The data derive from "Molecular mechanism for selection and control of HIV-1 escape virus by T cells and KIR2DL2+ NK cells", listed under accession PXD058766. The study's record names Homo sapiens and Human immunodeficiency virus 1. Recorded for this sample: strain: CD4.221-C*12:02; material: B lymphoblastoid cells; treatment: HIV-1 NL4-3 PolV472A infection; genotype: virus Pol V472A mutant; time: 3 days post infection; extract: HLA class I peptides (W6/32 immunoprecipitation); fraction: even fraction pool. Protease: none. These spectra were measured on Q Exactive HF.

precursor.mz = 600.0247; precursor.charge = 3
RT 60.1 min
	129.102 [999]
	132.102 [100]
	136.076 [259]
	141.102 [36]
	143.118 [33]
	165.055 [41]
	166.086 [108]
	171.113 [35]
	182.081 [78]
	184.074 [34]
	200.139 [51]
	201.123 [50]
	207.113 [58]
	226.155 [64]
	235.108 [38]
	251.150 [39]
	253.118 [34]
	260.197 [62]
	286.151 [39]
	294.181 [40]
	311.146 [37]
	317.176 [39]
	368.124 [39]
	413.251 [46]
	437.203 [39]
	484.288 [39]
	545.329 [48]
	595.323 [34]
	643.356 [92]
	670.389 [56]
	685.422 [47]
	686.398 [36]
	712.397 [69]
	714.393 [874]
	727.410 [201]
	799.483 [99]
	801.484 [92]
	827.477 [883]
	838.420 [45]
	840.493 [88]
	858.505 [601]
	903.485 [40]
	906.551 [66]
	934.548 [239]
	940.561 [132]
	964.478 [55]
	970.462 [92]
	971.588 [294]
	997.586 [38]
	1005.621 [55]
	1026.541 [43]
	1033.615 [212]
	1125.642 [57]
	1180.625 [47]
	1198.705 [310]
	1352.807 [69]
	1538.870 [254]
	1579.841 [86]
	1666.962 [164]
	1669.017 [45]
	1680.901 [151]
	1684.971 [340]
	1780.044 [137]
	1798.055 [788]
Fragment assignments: 132.102 = y1, 260.197 = y2, 545.329 = y5, 801.484 = y8, 858.505 = y9, 971.588 = y10, 1669.017 = y16, 286.151 = b2, 643.356 = b5, 714.393 = b6, 827.477 = b7, 940.561 = b8, 997.586 = b9, 1125.642 = b11, 1352.807 = b13, 1538.870 = b15, 1666.962 = b16, 840.493 = y9-18, 686.398 = a6, 799.483 = a7, 1798.055 = parent, 143.118 = internal LG-28, 171.113 = internal LG, 200.139 = internal AK
Ranking:
1. ERPFLAILGGAKVADKI - 0.99
Modified residues: none
Chemical formula: C83H140N22O22
Calculated mass: 1797.0513 Da
Backbone bonds with an ion: 12 of 16
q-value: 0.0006
Source protein: Phosphoglycerate kinase 1 (PGK1, P00558)
Residues: 205-221
Species: Homo sapiens
Neutral mass: 1797.052 Da